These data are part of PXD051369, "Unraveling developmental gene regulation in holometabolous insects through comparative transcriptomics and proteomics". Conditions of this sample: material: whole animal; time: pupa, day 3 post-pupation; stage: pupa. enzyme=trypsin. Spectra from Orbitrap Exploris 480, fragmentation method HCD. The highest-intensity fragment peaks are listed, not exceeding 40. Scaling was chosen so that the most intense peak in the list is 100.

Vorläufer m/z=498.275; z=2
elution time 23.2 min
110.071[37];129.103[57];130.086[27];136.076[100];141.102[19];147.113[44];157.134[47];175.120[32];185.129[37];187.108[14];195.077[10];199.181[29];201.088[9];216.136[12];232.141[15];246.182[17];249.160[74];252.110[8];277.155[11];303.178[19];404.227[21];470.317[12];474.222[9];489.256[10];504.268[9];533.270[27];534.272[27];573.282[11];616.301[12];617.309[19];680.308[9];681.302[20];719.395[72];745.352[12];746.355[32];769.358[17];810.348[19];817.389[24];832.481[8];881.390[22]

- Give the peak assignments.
  y(1)-H2O at 129.103 | y(1)-NH3 at 130.086 | imm. Y at 136.076 | y(1) at 147.113 | y(2) at 246.182 | a(2) at 249.160 | b(2) at 277.155 | internal-SKEE at 474.222 | y(4) at 504.268 | y(6) at 719.395 | y(7) at 832.481

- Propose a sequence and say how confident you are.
  YISKEEVK
Posterior probability: 99%
Further peaks fit a co-eluting peptide: LAEM[+15.9949]ETAGR (2+, m/z 497.24): y(1) at 175.120 | b(2) at 185.129 | y(2) at 232.141 | y(3) at 303.178 | y(4) at 404.227 | y(5) at 533.270 | y(6) at 680.308